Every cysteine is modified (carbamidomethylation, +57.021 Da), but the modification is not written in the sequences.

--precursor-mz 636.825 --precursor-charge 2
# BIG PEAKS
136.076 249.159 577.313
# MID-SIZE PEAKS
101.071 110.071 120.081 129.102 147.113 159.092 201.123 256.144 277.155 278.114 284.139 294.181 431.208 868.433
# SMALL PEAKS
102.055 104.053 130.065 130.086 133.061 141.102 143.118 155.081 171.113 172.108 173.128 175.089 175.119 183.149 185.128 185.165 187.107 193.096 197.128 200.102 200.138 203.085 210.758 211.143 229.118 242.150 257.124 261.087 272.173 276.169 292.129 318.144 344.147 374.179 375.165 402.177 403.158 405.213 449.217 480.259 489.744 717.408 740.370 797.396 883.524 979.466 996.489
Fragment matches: 147.113: y1 +K | 294.181: y2 +F | 480.259: y3 +W | 577.313: y4 +P | 740.370: y5 +Y | 797.396: y6 +G | 868.433: y7 +A | 996.489: y8 +Q | 277.155: b2 +YI | 405.213: b3 +Q | 979.466: b8 | 129.102: y1-H2O | 130.086: y1-NH3 | 276.169: y2-H2O | 249.159: a2 | 172.108: int(QA-CO) | 200.102: int(QA) | 242.150: int(IQ) | 256.144: int(PW-CO) | 257.124: int(QAG) | 284.139: int(PW) | 292.129: int(AGY) | 318.144: int(GYP) | 431.208: int(PWF) | 101.071: imm(Q) | 120.081: imm(F) | 136.076: imm(Y) | 159.092: imm(W)
Best hit: YIQAGYPWFK
Conf.: confident, 99%
Other possibilities: none
Molecular formula: C65H85N13O14
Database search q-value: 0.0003
Observed mass: 1271.635 Da

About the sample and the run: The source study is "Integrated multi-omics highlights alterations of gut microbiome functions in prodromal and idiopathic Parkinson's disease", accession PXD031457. Sample conditions: organism: human gut metagenome; material: feces. Proteins were cut into peptides with trypsin. Acquisition was done on Q Exactive HF.